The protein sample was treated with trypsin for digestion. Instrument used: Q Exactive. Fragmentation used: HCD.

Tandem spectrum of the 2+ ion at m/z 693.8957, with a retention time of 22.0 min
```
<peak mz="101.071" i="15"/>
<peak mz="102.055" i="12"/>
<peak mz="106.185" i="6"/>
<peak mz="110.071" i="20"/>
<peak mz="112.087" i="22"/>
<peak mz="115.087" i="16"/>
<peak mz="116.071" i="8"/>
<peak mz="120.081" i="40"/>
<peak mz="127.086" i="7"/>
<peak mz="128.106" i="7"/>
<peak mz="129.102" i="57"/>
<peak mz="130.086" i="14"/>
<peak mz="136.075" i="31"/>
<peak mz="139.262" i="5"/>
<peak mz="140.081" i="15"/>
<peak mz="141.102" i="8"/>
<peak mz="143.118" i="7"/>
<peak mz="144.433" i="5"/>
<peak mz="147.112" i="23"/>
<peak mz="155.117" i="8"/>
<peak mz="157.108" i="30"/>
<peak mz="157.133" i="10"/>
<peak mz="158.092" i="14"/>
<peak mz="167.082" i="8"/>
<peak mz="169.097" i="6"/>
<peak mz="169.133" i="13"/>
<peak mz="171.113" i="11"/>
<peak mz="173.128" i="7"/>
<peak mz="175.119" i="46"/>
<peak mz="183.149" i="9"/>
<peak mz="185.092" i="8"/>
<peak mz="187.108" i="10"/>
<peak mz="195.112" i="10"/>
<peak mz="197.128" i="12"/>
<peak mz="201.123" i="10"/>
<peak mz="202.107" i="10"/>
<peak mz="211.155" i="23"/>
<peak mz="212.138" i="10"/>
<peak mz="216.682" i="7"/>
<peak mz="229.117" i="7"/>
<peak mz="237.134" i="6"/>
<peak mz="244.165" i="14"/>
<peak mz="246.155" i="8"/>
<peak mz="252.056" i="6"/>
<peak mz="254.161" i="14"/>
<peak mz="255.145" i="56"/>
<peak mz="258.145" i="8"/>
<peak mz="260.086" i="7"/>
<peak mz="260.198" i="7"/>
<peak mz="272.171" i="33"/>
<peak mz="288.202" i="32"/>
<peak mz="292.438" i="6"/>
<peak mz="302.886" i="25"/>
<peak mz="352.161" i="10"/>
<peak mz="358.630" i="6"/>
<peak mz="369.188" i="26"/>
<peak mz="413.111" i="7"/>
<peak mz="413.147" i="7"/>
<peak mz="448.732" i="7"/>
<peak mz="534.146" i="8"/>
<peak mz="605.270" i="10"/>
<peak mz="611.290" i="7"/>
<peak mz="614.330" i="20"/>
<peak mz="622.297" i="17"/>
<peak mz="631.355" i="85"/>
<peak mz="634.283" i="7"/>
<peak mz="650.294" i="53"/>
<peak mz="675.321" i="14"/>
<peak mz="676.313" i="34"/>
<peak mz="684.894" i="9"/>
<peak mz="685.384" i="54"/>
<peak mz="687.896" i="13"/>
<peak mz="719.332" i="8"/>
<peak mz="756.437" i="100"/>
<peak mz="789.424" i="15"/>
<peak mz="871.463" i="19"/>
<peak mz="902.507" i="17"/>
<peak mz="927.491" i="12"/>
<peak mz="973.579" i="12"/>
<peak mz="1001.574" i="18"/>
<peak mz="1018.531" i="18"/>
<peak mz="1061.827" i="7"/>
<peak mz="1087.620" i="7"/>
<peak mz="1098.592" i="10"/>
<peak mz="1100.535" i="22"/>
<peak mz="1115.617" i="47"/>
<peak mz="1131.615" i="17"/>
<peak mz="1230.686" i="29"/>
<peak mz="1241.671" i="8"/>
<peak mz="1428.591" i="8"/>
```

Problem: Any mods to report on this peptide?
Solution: Negative.

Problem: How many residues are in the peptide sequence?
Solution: The peptide is 12 residues long.

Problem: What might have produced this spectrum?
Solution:
* RVLFDTGLVNPR, firm, 99%

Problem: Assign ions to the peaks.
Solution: immonium R-NH3 (112.087), immonium F (120.081), int GL-CO (143.118), y1-H2O (157.108), y1-NH3 (158.092), int GL (171.113), y1 (175.119), y2-H2O (254.161), y2-NH3 (255.145), y2 (272.171), y3-NH3 (369.188), b5-NH3 (614.330), b5 (631.355), precursor-H2O^2 (684.894), precursor-NH3^2 (685.384), y7 (756.437), b7 (789.424), y8 (871.463), b8 (902.507), a9 (973.579), b9 (1001.574), y9 (1018.531), a10 (1087.620), b10-NH3 (1098.592), b10 (1115.617), y10 (1131.615), y11 (1230.686)

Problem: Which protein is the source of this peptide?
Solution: Nidogen-1 (Nid1, P10493), residues 1054 to 1065.

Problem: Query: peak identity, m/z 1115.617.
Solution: m/z 1115.617: b10, the first 10 residues (RVLFDTGLVN), charge 1+.

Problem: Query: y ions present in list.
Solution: y1, y2, y7, y8, y9, y10 and y11.